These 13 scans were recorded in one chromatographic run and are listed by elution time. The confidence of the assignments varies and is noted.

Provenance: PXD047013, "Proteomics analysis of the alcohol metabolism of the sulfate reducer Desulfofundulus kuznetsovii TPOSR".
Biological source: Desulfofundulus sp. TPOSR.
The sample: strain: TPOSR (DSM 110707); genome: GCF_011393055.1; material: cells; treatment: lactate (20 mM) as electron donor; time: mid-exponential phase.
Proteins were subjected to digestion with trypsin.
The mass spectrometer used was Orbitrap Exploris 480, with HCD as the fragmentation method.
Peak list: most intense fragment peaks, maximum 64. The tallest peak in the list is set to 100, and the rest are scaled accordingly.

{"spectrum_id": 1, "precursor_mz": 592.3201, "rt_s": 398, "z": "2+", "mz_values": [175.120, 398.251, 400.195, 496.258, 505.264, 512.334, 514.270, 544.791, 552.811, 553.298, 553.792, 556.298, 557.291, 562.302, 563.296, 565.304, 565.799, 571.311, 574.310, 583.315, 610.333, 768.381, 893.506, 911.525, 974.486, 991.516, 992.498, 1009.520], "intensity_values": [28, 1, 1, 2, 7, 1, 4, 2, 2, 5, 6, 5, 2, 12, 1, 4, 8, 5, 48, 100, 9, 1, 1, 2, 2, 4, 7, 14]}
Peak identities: [(175.12, "y1"), (574.31, "y4"), (398.25, "b3"), (610.33, "b5"), (1009.52, "b8"), (505.26, "b8++"), (400.20, "y3-H2O"), (556.30, "y4-H2O"), (768.38, "y6-H2O"), (991.52, "b8-H2O"), (992.50, "b8-NH3"), (496.26, "b8-H2O++"), (583.32, "p-H2O++")]
First choice: QIRPDRQDR, weak, 60%

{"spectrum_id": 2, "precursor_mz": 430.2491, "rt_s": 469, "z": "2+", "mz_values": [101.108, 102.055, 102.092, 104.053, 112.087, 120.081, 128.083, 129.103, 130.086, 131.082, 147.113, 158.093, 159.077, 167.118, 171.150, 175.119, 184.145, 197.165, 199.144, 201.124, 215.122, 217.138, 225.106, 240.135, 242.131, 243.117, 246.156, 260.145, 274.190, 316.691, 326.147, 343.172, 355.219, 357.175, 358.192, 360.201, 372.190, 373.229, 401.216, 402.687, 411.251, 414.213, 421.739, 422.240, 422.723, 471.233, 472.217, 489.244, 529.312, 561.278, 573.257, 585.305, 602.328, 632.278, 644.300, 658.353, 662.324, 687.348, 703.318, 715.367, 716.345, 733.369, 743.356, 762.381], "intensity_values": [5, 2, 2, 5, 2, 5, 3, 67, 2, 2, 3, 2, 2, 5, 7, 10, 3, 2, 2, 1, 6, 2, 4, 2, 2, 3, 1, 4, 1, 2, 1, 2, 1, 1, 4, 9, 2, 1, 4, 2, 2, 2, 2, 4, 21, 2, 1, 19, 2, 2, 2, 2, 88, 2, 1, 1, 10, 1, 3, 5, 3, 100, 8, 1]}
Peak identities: -
First choice: no reliable match

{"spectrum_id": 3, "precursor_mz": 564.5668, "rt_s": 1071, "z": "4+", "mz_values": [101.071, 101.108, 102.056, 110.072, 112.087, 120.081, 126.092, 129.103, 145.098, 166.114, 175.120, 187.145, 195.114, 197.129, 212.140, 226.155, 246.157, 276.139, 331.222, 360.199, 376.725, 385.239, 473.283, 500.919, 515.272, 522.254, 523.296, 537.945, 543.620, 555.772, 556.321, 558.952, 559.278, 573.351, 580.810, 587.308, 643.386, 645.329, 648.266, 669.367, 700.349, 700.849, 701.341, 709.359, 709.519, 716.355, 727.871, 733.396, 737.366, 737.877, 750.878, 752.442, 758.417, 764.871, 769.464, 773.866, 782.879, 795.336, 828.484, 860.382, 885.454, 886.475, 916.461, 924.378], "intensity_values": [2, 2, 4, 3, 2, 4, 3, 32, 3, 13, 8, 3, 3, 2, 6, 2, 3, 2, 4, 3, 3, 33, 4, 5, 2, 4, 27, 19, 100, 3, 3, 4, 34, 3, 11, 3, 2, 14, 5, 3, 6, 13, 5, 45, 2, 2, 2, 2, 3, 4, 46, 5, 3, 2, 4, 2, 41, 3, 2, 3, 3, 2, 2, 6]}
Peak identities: [(175.12, "y1"), (246.16, "y2"), (360.20, "y3"), (473.28, "y4"), (643.39, "y5"), (758.42, "y6"), (886.48, "y7"), (828.48, "b7"), (101.07, "imm. Q"), (101.11, "imm. K"), (102.06, "imm. E"), (112.09, "imm. R-NH3"), (126.09, "imm. K(ac)-NH3")]
First choice: VKKEETIIVGGAGSQDK[+42.0106]INAR, strong, 90%
Further peaks fit a co-eluting peptide: KM[+15.9949]QEDFEPVLERR (3+, m/z 564.95): b2 276.14, y2 331.22, y4 573.35, b5 648.27, y6 769.46, b6 795.34, b7 924.38

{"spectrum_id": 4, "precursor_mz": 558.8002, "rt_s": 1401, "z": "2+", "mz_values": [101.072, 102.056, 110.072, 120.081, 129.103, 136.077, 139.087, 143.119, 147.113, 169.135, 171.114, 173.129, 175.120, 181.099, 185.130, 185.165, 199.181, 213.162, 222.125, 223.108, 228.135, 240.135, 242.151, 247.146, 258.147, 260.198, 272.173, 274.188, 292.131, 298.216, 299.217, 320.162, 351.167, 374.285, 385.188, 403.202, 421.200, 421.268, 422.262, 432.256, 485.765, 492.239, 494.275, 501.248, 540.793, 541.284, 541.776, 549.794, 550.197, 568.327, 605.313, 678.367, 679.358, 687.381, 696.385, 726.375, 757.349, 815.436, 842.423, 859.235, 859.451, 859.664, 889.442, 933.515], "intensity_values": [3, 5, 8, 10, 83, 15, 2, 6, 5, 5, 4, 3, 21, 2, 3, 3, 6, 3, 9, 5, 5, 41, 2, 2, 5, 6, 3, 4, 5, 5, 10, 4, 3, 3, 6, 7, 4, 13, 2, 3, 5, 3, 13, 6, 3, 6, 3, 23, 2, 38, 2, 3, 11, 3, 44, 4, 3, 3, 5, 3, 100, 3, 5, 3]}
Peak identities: [(175.12, "y1"), (274.19, "y2"), (568.33, "y4"), (696.39, "y5"), (859.45, "y6"), (494.28, "y7++"), (258.15, "b2"), (679.36, "y5-NH3"), (842.42, "y6-NH3"), (485.77, "y7-NH3++"), (240.14, "b2-H2O"), (403.20, "b3-H2O"), (102.06, "a1"), (549.79, "p-H2O++"), (247.15, "internal-FV"), (292.13, "internal-YQ"), (101.07, "imm. Q"), (120.08, "imm. F"), (136.08, "imm. Y")]
First choice: EKYQFFVR, strong, 95%

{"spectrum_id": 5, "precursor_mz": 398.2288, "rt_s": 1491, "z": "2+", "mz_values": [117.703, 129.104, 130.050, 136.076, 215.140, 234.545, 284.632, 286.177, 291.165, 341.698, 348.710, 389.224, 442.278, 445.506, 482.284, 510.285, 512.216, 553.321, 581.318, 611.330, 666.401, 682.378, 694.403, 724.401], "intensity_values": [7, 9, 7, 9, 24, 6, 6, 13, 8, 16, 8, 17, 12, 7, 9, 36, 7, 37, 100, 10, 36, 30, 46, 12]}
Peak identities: [(553.32, "y5"), (666.40, "y6"), (215.14, "a2"), (389.22, "p-H2O++")]
First choice: ELGIHRA, weak, 60%

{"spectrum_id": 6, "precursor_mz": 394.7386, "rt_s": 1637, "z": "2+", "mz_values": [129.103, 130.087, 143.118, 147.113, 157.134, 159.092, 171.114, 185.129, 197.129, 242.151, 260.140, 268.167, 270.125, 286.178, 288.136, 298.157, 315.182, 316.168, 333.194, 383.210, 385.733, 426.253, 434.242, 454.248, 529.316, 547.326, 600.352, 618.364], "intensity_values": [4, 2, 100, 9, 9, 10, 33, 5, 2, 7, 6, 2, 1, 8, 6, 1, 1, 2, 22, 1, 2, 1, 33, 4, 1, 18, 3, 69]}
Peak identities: [(147.11, "y1"), (333.19, "y2"), (434.24, "y3"), (547.33, "y4"), (618.36, "y5"), (171.11, "b2"), (242.15, "b3"), (129.10, "y1-H2O"), (130.09, "y1-NH3"), (315.18, "y2-H2O"), (316.17, "y2-NH3"), (529.32, "y4-H2O"), (600.35, "y5-H2O"), (143.12, "a2"), (385.73, "p-H2O++"), (157.13, "internal-LA-CO"), (185.13, "internal-LA"), (260.14, "internal-TW-CO"), (268.17, "internal-AIT-H2O"), (270.13, "internal-TW-H2O"), (286.18, "internal-AIT"), (288.14, "internal-TW"), (159.09, "imm. W")]
First choice: GLAITWK, strong, 90%

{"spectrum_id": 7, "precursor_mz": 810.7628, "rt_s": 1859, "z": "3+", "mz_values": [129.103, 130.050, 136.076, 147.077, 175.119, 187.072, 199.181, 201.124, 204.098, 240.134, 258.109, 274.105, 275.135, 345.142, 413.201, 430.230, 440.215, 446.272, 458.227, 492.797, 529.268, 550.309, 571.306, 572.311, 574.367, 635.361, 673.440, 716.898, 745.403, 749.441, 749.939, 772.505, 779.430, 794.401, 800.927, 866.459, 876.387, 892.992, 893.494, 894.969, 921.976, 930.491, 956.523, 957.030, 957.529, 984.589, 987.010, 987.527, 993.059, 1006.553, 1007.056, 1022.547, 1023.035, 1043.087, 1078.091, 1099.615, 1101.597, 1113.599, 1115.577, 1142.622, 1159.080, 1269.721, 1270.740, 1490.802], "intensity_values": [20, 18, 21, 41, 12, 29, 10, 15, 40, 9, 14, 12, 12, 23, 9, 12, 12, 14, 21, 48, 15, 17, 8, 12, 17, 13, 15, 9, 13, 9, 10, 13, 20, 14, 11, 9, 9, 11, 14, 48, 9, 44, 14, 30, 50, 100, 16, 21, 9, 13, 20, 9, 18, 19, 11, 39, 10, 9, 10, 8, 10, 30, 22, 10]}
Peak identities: -
First choice: not identified

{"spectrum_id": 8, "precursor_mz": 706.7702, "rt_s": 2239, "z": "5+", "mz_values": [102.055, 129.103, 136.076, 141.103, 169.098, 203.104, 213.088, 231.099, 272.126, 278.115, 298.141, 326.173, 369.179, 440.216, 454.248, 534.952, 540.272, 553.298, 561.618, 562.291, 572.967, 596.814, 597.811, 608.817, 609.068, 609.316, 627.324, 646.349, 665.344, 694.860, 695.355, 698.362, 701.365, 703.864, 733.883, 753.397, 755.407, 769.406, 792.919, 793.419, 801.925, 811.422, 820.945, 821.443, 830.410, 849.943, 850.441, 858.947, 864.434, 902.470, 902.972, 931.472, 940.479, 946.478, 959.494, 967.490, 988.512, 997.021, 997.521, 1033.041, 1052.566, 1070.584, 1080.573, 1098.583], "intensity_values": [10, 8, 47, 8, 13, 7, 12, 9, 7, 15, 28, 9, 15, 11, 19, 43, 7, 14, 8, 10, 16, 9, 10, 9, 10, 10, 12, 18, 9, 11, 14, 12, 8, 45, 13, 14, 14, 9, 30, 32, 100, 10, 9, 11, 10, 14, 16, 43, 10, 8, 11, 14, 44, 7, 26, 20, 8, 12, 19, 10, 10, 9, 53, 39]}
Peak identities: [(609.32, "y4"), (454.25, "y7++"), (540.27, "y9++"), (596.81, "y10++"), (646.35, "y11++"), (703.86, "y12++"), (753.40, "y13++"), (801.93, "y14++"), (534.95, "y14+++"), (858.95, "y15++"), (572.97, "y15+++"), (940.48, "y16++"), (627.32, "y16+++"), (997.02, "y17++"), (811.42, "y22+++"), (231.10, "b2"), (1098.58, "b10"), (698.36, "b13++"), (733.88, "b14++"), (769.41, "b15++"), (694.86, "y12-H2O++"), (695.36, "y12-NH3++"), (792.92, "y14-H2O++"), (793.42, "y14-NH3++"), (849.94, "y15-H2O++"), (850.44, "y15-NH3++"), (931.47, "y16-H2O++"), (988.51, "y17-NH3++"), (213.09, "b2-H2O"), (326.17, "b3-H2O"), (967.49, "b9-H2O"), (1080.57, "b10-H2O"), (102.06, "a1"), (203.10, "a2"), (141.10, "internal-PA-CO"), (169.10, "internal-PA"), (272.13, "internal-AEA"), (278.12, "internal-YN"), (298.14, "internal-PAE"), (369.18, "internal-PAEA"), (440.22, "internal-PAEAA"), (136.08, "imm. Y"), (997.52, "y17++ isotope")]
First choice: ETIDELRAGLPAEAALYNPVDVLGDGK[+42.0106]ADRYR, very strong, 99%

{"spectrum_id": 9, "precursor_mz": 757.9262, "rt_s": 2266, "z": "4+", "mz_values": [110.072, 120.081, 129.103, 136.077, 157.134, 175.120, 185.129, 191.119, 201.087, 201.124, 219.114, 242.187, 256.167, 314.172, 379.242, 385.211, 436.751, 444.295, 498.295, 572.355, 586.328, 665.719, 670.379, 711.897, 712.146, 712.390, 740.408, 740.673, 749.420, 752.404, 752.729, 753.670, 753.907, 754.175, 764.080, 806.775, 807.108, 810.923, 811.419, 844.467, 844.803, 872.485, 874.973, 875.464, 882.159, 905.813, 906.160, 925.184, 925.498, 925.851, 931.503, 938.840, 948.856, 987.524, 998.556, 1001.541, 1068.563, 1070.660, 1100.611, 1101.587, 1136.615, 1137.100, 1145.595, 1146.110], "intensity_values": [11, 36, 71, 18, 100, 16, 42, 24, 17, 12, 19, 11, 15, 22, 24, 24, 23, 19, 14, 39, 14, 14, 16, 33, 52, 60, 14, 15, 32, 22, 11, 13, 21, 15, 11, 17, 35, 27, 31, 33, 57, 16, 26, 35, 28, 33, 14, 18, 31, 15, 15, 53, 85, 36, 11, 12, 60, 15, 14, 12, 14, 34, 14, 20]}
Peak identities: -
First choice: unidentified

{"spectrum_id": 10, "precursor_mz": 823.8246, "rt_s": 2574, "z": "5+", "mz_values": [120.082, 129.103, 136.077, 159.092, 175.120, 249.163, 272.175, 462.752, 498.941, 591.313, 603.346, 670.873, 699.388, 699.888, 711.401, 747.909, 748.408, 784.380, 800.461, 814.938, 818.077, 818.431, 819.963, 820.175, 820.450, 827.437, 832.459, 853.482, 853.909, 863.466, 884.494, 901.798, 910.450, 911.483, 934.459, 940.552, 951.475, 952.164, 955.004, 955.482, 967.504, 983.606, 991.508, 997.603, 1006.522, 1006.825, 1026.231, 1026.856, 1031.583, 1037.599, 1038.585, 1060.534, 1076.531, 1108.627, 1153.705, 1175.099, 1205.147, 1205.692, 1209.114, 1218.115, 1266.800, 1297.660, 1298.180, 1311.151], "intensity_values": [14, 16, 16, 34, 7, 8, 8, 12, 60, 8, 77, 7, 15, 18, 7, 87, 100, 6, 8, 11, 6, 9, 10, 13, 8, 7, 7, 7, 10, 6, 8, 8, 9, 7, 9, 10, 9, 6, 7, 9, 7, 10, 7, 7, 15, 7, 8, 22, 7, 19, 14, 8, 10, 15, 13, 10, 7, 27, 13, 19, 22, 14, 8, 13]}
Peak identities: [(175.12, "y1"), (670.87, "y13++"), (699.39, "y14++"), (747.91, "y15++"), (498.94, "y15+++"), (951.48, "y25+++"), (1026.86, "y27+++"), (827.44, "b6"), (462.75, "b7++"), (1037.60, "b8"), (1218.12, "b19++"), (1311.15, "b20++"), (1209.11, "b19-H2O++"), (272.18, "a2"), (159.09, "imm. W"), (699.89, "y14++ isotope"), (748.41, "y15++ isotope")]
First choice: WLERLEPLPEDWLRQQEESWPGGGAELVSPGELRR, strong, 90%

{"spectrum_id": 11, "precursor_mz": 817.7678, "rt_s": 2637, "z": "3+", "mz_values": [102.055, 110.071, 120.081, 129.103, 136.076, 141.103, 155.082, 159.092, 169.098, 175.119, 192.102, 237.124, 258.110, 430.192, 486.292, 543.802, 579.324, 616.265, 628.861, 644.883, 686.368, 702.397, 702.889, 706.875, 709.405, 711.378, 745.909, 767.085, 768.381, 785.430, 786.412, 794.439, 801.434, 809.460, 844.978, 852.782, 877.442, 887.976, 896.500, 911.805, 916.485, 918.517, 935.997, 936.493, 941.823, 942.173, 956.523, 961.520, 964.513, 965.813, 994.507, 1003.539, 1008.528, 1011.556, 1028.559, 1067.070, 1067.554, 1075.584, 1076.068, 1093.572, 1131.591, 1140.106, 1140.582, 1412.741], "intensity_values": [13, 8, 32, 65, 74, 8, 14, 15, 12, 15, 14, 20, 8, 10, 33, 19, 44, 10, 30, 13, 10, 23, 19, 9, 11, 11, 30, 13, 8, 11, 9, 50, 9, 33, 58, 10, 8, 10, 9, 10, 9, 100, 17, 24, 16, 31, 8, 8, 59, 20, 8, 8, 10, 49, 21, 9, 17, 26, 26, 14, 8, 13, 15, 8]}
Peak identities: [(175.12, "y1"), (644.88, "y11++"), (709.41, "y12++"), (809.46, "y14++"), (844.98, "y15++"), (918.52, "y16++"), (1011.56, "y17++"), (1075.58, "y18++"), (1140.11, "y19++"), (430.19, "b4"), (616.27, "b5"), (1067.07, "y18-NH3++"), (1131.59, "y19-NH3++"), (155.08, "b2-H2O"), (102.06, "imm. E"), (120.08, "imm. F"), (159.09, "imm. W")]
First choice: ATEQWFASIEGFRQKALEAIR, strong, 90%

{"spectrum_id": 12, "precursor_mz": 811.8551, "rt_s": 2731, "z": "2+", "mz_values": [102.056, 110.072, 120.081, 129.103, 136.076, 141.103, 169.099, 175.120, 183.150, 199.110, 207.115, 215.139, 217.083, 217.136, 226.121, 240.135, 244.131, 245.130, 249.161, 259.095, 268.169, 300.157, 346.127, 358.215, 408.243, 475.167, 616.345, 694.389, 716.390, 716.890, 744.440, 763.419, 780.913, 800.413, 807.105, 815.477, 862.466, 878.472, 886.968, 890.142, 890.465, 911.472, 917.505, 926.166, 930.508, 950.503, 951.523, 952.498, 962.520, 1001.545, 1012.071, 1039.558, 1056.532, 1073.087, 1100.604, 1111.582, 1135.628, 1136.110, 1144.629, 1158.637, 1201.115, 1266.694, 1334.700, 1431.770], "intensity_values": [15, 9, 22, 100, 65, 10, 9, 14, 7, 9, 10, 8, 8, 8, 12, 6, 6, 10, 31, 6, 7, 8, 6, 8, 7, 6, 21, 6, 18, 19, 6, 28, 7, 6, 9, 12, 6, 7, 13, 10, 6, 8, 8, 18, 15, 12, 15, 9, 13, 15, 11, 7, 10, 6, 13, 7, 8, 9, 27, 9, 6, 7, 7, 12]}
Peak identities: -
First choice: no reliable match

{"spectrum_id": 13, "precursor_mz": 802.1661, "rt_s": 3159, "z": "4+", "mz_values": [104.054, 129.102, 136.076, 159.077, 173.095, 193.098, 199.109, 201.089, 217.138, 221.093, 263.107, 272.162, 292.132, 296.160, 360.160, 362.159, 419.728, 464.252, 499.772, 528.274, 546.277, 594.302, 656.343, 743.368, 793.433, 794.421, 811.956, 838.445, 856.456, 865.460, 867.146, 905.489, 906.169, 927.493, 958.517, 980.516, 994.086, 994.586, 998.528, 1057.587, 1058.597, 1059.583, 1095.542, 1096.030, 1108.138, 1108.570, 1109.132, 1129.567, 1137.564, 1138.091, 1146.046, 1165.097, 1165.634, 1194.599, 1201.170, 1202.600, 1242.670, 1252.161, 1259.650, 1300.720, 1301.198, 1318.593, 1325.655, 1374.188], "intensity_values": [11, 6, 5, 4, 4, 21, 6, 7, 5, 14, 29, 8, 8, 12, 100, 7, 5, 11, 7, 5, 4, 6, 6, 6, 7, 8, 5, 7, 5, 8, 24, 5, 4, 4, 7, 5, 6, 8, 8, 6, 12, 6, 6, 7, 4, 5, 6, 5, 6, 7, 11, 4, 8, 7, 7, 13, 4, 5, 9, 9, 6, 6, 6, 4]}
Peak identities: [(594.30, "y5"), (794.42, "y7"), (865.46, "y8"), (994.09, "y19++"), (1058.60, "y20++"), (1108.14, "y21++"), (1165.63, "y22++"), (1201.17, "y23++"), (867.15, "y25+++"), (905.49, "y26+++"), (221.09, "b2"), (292.13, "b3"), (743.37, "b22+++"), (1242.67, "y24-H2O++"), (193.10, "a2"), (272.16, "internal-LAS"), (136.08, "imm. Y"), (994.59, "y19++ isotope")]
First choice: GYAEADPTADVEGLDAARKLAILASIAFNSR, strong, 90%